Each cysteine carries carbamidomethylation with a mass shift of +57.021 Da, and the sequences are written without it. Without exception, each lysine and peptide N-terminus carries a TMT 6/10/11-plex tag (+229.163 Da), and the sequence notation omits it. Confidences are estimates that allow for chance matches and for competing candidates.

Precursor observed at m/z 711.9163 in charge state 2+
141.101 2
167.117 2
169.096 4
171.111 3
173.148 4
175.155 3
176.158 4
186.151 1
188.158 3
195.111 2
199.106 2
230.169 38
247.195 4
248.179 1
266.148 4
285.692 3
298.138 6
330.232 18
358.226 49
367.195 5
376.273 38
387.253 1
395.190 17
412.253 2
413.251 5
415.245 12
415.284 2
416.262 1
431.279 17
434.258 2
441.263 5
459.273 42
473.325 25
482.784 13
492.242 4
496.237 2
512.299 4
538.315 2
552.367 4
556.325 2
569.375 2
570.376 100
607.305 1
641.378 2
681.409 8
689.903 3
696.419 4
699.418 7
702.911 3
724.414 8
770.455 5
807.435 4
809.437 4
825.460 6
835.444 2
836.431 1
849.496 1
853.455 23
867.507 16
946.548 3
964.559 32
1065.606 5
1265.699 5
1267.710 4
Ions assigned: 141.10 = internal PA-CO | 167.12 = internal PP-CO | 169.10 = internal PA | 171.11 = internal TP-CO | 195.11 = internal PP | 199.11 = internal TP | 230.17 = whole tag | 266.15 = internal PPA | 298.14 = internal PAE | 330.23 = a1 | 358.23 = b1 | 367.20 = internal TPPA | 376.27 = y1 | 395.19 = internal PPAE | 431.28 = a2 | 434.26 = y6++ | 441.26 = b2-H2O | 459.27 = b2 | 473.33 = y2 | 482.78 = y7++ | 492.24 = internal PPAEP | 538.32 = b3-H2O | 552.37 = y3-H2O | 556.33 = b3 | 570.38 = y3 | 681.41 = y4-H2O | 696.42 = a5 | 699.42 = y4 | 702.91 = p-H2O++ | 724.41 = b5 | 770.46 = y5 | 825.46 = a6 | 835.44 = b6-H2O | 836.43 = b6-NH3 | 849.50 = y6-H2O | 853.46 = b6 | 867.51 = y6 | 946.55 = y7-H2O | 964.56 = y7 | 1065.61 = y8
Match: QTPPAEPPK
P(correct): 99%
Next best: n/a
Monoisotopic mass: 1421.8284 Da
Error: -7.3 ppm
Share of listed intensity explained: 87%
Cleavages seen: 8 of 8
Order taken from the database: none

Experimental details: They suggest casein labelled with tandem mass tags (TMT) and measured in four runs, possibly as a method or standard test. Peptides were produced with trypsin as the protease. The fragments were produced by HCD.